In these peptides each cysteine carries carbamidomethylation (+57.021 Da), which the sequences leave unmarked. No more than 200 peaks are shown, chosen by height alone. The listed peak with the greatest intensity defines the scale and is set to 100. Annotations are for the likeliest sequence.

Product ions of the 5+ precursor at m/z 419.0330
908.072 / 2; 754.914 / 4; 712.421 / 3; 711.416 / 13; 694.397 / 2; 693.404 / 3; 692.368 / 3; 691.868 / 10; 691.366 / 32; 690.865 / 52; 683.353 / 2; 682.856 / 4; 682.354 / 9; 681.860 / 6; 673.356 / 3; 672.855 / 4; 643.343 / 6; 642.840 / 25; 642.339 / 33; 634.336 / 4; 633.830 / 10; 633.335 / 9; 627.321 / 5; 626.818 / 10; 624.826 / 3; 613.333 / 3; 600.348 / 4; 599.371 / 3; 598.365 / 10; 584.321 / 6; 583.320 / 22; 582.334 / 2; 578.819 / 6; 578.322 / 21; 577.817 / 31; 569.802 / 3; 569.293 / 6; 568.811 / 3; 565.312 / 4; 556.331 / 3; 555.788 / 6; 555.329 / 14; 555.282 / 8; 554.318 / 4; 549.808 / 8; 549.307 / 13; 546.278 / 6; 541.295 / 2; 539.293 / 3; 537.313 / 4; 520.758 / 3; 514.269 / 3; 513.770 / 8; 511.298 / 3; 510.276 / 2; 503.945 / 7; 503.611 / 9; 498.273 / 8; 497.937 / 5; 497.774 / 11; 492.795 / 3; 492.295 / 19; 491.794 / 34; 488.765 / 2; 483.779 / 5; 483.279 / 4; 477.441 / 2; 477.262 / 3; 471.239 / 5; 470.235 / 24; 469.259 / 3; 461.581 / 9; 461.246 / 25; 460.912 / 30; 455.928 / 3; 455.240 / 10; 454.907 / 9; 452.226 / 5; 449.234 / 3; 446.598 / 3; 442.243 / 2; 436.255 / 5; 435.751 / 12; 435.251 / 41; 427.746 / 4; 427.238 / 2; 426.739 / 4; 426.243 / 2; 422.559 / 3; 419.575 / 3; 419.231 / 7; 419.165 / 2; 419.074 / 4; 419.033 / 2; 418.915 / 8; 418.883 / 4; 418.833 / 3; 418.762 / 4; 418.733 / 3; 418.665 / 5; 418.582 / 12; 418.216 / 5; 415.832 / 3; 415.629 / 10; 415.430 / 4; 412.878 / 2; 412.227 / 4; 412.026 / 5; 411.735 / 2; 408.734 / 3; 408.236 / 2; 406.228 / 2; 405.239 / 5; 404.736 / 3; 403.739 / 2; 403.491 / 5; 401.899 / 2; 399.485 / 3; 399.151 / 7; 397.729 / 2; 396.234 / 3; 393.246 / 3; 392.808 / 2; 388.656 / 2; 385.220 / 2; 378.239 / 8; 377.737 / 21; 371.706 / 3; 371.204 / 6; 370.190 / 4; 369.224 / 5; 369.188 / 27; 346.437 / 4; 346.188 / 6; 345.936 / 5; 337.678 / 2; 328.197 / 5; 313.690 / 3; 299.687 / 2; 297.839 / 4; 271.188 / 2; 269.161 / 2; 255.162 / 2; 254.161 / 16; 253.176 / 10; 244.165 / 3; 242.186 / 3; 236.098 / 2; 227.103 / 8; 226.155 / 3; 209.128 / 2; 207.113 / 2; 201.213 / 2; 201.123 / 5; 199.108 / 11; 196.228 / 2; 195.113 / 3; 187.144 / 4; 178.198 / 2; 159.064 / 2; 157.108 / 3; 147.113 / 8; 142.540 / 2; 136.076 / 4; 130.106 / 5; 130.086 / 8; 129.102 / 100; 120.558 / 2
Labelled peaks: {"129.102": "y1-H2O", "130.086": "y1-NH3", "130.106": "y1-H2O+i", "147.113": "y1", "199.108": "int(PT)", "226.155": "y2-H2O", "227.103": "int(PE)", "242.186": "int(LK)", "244.165": "y2", "254.161": "b2", "255.162": "b2+i", "299.687": "y5^2", "328.197": "y8^3", "369.188": "b3", "369.224": "y6-NH3^2", "370.190": "b3+i", "377.737": "y6^2", "378.239": "y6^2+i", "385.220": "int(IDR)", "399.151": "int(PEGD)", "404.736": "b7^2", "415.430": "precursor-H2O^5", "415.629": "precursor-NH3^5", "415.832": "precursor-NH3^5+i", "419.033": "precursor^5", "426.243": "y7-H2O^2", "426.739": "y7-NH3^2", "427.238": "y7-NH3^2+i", "435.251": "y7^2", "435.751": "y7^2+i", "436.255": "y7^2+2i", "442.243": "a4", "452.226": "b4-H2O", "460.912": "y12^3", "461.246": "y12^3+i", "461.581": "y12^3+2i", "469.259": "b8^2", "470.235": "b4", "471.239": "b4+i", "483.279": "y8-NH3^2", "488.765": "b9-H2O^2", "491.794": "y8^2", "492.295": "y8^2+i", "492.795": "y8^2+2i", "497.774": "b9^2", "498.273": "b9^2+i", "503.611": "y13^3", "503.945": "y13^3+i", "546.278": "b10-H2O^2", "549.307": "y9^2", "549.808": "y9^2+i", "555.282": "b10^2", "555.329": "a5", "555.788": "b10^2+i", "556.331": "a5+i", "565.312": "b5-H2O", "568.811": "y10-H2O^2", "577.817": "y10^2", "578.322": "y10^2+i", "578.819": "y10^2+2i", "583.320": "b5", "584.321": "b5+i", "598.365": "y5", "599.371": "y5+i", "613.333": "y16^3", "633.335": "y11-H2O^2", "633.830": "y11-NH3^2", "634.336": "y11-NH3^2+i", "642.339": "y11^2", "642.840": "y11^2+i", "643.343": "y11^2+2i", "681.860": "y12-H2O^2", "682.354": "y12-NH3^2", "682.856": "y12-NH3^2+i", "683.353": "y12-NH3^2+2i", "690.865": "y12^2", "691.366": "y12^2+i", "691.868": "y12^2+2i", "692.368": "y12^2+3i", "693.404": "b6-H2O", "711.416": "b6", "712.421": "b6+i", "754.914": "y13^2"}
Leading candidate: RPDTLKPEGDIDRPTRPK
Confidence: 99%
Modified residues: none; Chemical formula: C89H151N29O29; Matched intensity: 75%; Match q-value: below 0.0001; From protein: Titin isoform X1 (LOC113495447, A0A7E5VNR1); Location: 3453-3470; Precursor neutral mass: 2090.129 Da; Order not shown by the fragments: R1-P2, P14-R16

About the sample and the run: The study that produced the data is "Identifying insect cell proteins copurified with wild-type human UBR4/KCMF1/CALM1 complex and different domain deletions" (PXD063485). The sample analysed here came from Trichoplusia ni. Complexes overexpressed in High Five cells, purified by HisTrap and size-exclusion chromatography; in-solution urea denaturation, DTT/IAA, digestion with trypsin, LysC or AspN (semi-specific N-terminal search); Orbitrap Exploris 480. Recorded for this sample: strain: High Five cells; material: purified recombinant human UBR4/KCMF1/CALM1 complex with copurified insect proteins; extract: HisTrap affinity and size-exclusion purification. The digest was prepared with trypsin. For these measurements the instrument was Orbitrap Exploris 480 and fragmentation was done by HCD.